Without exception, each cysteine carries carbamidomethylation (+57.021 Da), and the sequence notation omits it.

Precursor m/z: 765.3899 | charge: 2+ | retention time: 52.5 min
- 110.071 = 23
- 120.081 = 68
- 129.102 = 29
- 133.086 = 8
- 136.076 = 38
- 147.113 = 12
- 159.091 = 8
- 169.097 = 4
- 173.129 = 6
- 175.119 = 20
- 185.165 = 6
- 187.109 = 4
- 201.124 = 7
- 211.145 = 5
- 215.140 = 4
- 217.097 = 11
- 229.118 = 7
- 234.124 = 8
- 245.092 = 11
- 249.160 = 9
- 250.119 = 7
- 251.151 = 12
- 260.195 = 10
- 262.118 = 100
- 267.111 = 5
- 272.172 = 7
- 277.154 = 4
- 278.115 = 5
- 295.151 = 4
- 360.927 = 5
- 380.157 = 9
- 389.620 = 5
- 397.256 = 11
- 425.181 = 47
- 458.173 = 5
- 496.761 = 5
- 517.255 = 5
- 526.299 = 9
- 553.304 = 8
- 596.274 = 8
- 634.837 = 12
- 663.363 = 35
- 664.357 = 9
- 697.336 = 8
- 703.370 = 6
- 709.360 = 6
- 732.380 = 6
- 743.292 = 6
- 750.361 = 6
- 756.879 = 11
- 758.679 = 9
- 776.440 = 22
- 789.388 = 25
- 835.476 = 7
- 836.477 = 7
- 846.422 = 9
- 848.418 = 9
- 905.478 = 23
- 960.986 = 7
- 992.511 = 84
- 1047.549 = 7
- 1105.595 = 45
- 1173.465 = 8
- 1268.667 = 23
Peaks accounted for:
ion	m/z
immonium H	110.07
immonium F	120.08
y1-18	129.10
immonium Y	136.08
y1	147.11
internal LS-28	173.13
internal LS	201.12
a2	234.12
b2-17	245.09
internal YL-28	249.16
internal NY-28	250.12
internal LH	251.15
y2	260.20
b2	262.12
internal HE	267.11
internal YL	277.15
internal NY	278.12
y3	397.26
b3	425.18
y8(2+)	496.76
internal LHEH	517.26
y4	526.30
y9(2+)	553.30
y10(2+)	634.84
y5	663.36
p-17(2+)	756.88
y6	776.44
y7	905.48
y8	992.51
y9	1105.60
y10	1268.67
Best match: FNYLSELHEHLK
Probability: 0.99
PTMs: none
Formula: C71H104N18O20
Intensity explained: 73%
Bond coverage: 10 of 11
Organism: Homo sapiens
Observed mass: 1528.765 Da
Order not shown by the fragments: F1-N2

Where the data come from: Sample from Homo sapiens. Fragmentation method: HCD.